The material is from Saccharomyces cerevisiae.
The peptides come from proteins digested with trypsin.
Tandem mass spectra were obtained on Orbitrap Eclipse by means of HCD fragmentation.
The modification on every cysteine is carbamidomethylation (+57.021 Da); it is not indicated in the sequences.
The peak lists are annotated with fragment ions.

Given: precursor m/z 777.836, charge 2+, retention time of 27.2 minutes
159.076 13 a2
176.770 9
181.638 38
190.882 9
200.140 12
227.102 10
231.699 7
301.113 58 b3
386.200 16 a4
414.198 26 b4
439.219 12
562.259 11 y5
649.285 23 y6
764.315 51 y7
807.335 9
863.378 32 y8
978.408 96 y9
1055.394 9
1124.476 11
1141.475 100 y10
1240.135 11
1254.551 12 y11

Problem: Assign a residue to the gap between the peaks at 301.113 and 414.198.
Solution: With a residue mass of 113.084, leucine or isoleucine (L/I) matches the gap of 113.085.

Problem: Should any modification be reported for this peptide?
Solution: Negative.

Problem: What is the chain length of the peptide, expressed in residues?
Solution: Number of residues: 14.

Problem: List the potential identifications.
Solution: DANLYDVDSSNEGR (0.99)

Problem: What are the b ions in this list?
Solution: b3 and b4.

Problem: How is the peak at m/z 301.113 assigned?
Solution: m/z 301.113 is labelled b3, which refers to the first 3 residues (DAN), charge 1+.

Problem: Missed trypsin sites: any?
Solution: None were missed.

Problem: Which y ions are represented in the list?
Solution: y5, y6, y7, y8, y9, y10 and y11.